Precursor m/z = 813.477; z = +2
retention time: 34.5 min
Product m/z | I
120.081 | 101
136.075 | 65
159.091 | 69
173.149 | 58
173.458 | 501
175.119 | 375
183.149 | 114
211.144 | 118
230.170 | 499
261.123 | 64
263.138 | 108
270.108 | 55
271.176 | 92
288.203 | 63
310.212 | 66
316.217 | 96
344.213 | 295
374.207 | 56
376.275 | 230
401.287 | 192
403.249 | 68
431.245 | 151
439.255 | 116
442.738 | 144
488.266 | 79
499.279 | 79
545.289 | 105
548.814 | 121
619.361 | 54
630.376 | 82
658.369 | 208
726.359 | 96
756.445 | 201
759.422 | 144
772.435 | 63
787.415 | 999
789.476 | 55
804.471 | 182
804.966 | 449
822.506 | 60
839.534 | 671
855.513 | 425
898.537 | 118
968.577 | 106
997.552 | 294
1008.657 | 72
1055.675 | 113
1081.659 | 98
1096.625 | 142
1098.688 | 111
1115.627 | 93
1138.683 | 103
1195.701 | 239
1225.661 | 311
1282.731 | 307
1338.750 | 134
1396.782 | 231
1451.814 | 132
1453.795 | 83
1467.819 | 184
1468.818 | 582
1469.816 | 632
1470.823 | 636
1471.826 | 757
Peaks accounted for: 175.119 -> y1+ +R | 288.203 -> y2+ +L | 401.287 -> y3+ +L | 839.534 -> y7+ | 968.577 -> y8+ +E | 1081.659 -> y9+ +L | 1138.683 -> y10+ +G | 1195.701 -> y11+ +G | 1282.731 -> y12+ +S | 344.213 -> b1+ +(+229.16)-N | 431.245 -> b2+ +S | 488.266 -> b3+ +G | 545.289 -> b4+ +G | 658.369 -> b5+ +L | 787.415 -> b6+ +E | 997.552 -> b8+ +PL | 1096.625 -> b9+ +V | 1225.661 -> b10+ +E | 1338.750 -> b11+ +L | 271.176 -> y2-NH3+ | 822.506 -> y7-NH3+ | 316.217 -> a1+ | 403.249 -> a2+ | 630.376 -> a5+ | 759.422 -> a6+ | 804.471 -> precursor-H2O++ | 804.966 -> precursor-NH3++ | 183.149 -> int PL-CO | 211.144 -> int PL | 310.212 -> int PLV | 439.255 -> int EPLV | 230.170 -> cleaved tag
Proposed peptides:
1. (+229.16)-NSGGLEPLVELLR (0.99)
PTMs: a TMT 6/10/11-plex tag on the N-terminus; Calculated monoisotopic mass: 1624.9351 Da; Backbone bonds with an ion: 11 of 12; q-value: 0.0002; Protein: Armadillo repeat-containing protein 3 (ARMC3, Q5W041); Residues: 478-490; Residues the ladder does not order: P7-L8

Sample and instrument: Sample organism: Homo sapiens. Experimental condition: material: sperm from semen; clinical group: normal. For digestion, trypsin was used. Fragmentation was carried out by HCD, with Orbitrap Fusion as the instrument.